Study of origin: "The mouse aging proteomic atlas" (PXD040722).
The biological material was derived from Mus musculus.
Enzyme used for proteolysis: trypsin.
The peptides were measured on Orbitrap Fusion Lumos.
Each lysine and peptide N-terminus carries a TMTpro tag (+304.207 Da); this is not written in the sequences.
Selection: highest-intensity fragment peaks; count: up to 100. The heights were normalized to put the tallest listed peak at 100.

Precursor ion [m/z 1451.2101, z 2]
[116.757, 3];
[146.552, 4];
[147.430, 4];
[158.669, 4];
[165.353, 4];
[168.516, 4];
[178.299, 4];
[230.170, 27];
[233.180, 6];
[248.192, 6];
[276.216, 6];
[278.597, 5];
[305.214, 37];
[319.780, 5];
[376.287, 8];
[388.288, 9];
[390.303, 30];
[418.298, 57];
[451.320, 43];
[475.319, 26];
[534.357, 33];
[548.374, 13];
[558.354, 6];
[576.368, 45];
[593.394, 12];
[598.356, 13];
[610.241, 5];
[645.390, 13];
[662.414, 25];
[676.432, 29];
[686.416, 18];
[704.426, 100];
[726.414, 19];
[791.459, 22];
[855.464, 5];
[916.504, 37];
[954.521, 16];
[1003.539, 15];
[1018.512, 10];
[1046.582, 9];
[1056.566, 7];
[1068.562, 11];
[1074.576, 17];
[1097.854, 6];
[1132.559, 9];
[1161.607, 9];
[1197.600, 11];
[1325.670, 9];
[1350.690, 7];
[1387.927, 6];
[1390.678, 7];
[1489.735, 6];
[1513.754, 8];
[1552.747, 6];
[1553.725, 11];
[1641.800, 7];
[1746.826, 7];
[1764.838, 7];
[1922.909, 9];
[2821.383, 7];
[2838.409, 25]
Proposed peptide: LGTQPDSASSTYQENYEQM[+15.9949]K
Assignment confidence: secure, 99%
PTMs: oxidation on M19
Molecular formula: C111[13C]14H195N27[15N]4O45S
Error: +2.1 ppm
From protein: Methylcrotonoyl-CoA carboxylase beta chain, mitochondrial (Mccc2, Q3ULD5)
Taxon: Mus musculus
Fragment annotation: {"305.214": "cleaved tag", "390.303": "a1", "418.298": "b1", "451.320": "y1", "475.319": "b2", "534.357": "y2-CH4SO", "548.374": "a3", "558.354": "b3-H2O", "576.368": "b3", "598.356": "y2", "662.414": "y3-CH4SO", "676.432": "a4", "686.416": "b4-H2O", "704.426": "b4", "726.414": "y3", "791.459": "y4-CH4SO", "855.464": "y4", "916.504": "b6", "954.521": "y5-CH4SO", "1003.539": "b7", "1018.512": "y5", "1046.582": "a8", "1056.566": "b8-H2O", "1068.562": "y6-CH4SO", "1074.576": "b8", "1132.559": "y6", "1161.607": "b9", "1197.600": "y7-CH4SO", "1325.670": "y8-CH4SO"}